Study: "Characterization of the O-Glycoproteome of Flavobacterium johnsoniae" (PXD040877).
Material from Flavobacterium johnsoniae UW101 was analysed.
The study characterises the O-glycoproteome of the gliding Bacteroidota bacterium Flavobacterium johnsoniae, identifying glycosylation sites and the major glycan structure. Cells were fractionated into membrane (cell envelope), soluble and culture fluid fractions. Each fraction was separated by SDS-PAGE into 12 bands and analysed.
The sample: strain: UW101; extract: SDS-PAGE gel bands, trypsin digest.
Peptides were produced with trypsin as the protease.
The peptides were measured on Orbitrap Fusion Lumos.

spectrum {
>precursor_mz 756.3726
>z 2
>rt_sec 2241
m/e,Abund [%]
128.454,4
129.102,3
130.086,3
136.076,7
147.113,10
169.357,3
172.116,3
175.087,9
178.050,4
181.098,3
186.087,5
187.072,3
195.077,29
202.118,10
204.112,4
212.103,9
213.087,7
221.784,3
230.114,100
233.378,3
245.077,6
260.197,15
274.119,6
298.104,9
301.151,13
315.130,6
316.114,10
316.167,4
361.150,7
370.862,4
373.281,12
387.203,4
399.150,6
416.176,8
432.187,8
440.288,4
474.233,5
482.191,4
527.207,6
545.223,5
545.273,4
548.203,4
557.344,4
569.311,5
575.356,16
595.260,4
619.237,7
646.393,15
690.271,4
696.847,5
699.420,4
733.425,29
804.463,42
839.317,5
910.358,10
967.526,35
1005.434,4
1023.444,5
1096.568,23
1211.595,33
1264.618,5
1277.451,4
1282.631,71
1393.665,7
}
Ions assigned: 147.113 [y(1)], 260.197 [y(2)], 373.281 [y(3)], 575.356 [y(4)], 646.393 [y(5)], 733.425 [y(6)], 804.463 [y(7)], 967.526 [y(8)], 1096.568 [y(9)], 1211.595 [y(10)], 1282.631 [y(11)], 230.114 [b(2)], 301.151 [b(3)], 416.176 [b(4)], 545.223 [b(5)], 129.102 [y(1)-H2O], 130.086 [y(1)-NH3], 557.344 [y(4)-H2O], 1264.618 [y(11)-H2O], 1393.665 [y(12)-NH3], 696.847 [y(12)-H2O++], 212.103 [b(2)-H2O], 213.087 [b(2)-NH3], 399.150 [b(4)-NH3], 527.207 [b(5)-H2O], 690.271 [b(6)-H2O], 202.118 [a(2)], 187.072 [internal AD], 245.077 [internal DE], 274.119 [internal AW(ox)], 298.104 [internal ADE-H2O], 315.130 [internal QAD], 316.114 [internal ADE], 316.167 [internal W(ox)L], 361.150 [internal SAW(ox)], 387.203 [internal AW(ox)L], 432.187 [internal ASAW(ox)], 474.233 [internal SAW(ox)L], 136.076 [immonium Y]
What it could be:
1. TQADEYASAW(ox)LLK | fairly confident, 90%
Modified residues: oxidation on W10; Formula: C68H102N16O23; Calculated monoisotopic mass: 1510.7304 Da; Precursor mass error: +0.2 ppm; Backbone bonds with an ion: 11 of 12; Source protein: Uncharacterized protein (Fjoh_0601, A5FMD1); Position in protein: 861-873; Protein's organism: Flavobacterium johnsoniae; Observed mass: 1510.731 Da; Residues the ladder does not order: T1-Q2